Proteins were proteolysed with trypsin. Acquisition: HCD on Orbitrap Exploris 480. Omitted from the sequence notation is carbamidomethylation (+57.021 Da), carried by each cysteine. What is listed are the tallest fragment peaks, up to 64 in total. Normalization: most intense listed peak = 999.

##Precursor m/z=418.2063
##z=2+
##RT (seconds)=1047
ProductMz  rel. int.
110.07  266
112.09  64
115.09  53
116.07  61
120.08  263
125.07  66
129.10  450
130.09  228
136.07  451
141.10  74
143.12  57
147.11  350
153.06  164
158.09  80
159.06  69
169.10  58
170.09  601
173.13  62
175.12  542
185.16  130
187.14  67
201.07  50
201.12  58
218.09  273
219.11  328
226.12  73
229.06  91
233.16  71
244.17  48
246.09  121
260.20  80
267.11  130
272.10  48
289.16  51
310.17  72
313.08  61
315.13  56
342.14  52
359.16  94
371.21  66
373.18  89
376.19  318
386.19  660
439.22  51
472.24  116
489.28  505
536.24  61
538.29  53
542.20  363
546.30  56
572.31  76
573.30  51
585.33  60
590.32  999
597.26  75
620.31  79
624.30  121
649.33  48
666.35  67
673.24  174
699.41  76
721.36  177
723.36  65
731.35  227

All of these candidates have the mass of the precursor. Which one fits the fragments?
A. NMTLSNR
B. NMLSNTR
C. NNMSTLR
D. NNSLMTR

It is A, NMTLSNR.

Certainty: 99%
Ions assigned:
- 112.09: immonium R-NH3
- 158.09: y1-NH3+
- 175.12: y1+
- 218.09: a2+
- 229.06: b2-NH3+
- 246.09: b2+
- 289.16: y2+
- 359.16: y3-NH3+
- 376.19: y3+
- 472.24: y4-NH3+
- 489.28: y4+
- 572.31: y5-H2O+
- 573.30: y5-NH3+
- 590.32: y5+
- 721.36: y6+